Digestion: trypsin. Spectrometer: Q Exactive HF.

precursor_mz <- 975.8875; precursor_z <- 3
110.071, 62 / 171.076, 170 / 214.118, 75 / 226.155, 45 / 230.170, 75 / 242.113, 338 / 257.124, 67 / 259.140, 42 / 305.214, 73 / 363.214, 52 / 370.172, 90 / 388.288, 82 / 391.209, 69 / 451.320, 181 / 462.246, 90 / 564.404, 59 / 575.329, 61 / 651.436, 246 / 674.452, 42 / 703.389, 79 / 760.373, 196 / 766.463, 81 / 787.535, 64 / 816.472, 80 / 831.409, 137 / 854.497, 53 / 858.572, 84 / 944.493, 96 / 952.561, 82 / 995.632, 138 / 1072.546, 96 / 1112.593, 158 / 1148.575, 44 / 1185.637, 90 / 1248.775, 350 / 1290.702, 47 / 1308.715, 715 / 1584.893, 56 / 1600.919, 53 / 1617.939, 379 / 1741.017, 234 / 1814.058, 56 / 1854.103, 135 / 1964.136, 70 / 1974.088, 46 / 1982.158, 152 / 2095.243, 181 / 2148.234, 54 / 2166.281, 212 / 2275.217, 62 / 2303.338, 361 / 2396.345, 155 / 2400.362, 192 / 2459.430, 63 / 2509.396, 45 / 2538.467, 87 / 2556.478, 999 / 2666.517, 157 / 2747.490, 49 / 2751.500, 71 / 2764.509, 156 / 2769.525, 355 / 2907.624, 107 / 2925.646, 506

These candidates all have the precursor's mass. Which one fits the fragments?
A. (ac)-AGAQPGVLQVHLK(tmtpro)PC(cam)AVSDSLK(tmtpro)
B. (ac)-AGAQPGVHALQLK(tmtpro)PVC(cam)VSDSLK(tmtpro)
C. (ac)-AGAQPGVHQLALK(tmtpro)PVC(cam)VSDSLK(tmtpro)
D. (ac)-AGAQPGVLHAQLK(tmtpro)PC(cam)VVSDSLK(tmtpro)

B, sequence (ac)-AGAQPGVHALQLK(tmtpro)PVC(cam)VSDSLK(tmtpro). Matched b and y ion counts: 13 for A, 27 for B, 23 for C and 21 for D.

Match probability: 99%
Fragment assignments:
110.071 H immonium
171.076 b(2)
214.118 a(3)
242.113 b(3)
257.124 int(GAQ)
305.214 whole tag
370.172 b(4)
391.209 int(PGVH)
451.320 y(1)
462.246 int(PGVHA)
564.404 y(2)
575.329 int(PGVHAL)
651.436 y(3)
674.452 int(QLK(tmtpro))
760.373 b(8)
766.463 y(4)
787.535 int(LQLK(tmtpro))
831.409 b(9)
944.493 b(10)
952.561 y(6)
1072.546 b(11)
1112.593 y(7)
1185.637 b(12)
1290.702 y(9)-18
1308.715 y(9)
1600.919 b(13)-17
1617.939 b(13)
1741.017 y(10)
1814.058 b(15)
1854.103 y(11)
1964.136 y(12)-18
1974.088 b(16)
1982.158 y(12)
2095.243 y(13)
2166.281 y(14)
2275.217 b(19)
2303.338 y(15)
2459.430 y(17)
2538.467 y(18)-18
2556.478 y(18)
2666.517 y(19)-18
2925.646 precursor